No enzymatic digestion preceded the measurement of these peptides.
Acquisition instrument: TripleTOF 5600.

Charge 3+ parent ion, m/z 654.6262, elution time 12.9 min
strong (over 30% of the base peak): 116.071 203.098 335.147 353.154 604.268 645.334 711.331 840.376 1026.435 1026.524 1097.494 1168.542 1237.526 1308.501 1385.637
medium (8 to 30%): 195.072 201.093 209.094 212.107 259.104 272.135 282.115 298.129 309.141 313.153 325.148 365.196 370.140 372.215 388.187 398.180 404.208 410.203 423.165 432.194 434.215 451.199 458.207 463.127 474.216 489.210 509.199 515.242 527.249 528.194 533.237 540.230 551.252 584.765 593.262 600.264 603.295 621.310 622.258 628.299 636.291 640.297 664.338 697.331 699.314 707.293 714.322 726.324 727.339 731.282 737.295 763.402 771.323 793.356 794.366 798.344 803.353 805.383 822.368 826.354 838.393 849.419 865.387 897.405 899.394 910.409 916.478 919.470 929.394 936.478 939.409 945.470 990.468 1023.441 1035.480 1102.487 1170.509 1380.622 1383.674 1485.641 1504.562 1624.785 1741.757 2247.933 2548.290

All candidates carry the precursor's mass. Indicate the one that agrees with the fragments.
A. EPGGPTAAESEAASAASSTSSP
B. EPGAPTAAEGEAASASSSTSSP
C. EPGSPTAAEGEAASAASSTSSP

Answer: C, EPGSPTAAEGEAASAASSTSSP.

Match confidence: high, 98%
Annotated peaks:
1097.494 b12
1026.435 b11
116.071 y1
353.154 b4-H2O
840.376 b9
1237.526 b14-H2O
711.331 b8
1168.542 b13
203.098 y2
897.405 b10
640.297 b7
636.291 y7
794.366 y9
707.293 y8
865.387 y10
822.368 b9-H2O
1741.757 b20-H2O
551.252 b6-H2O
527.249 internal PTAAEG
209.094 b2-H2O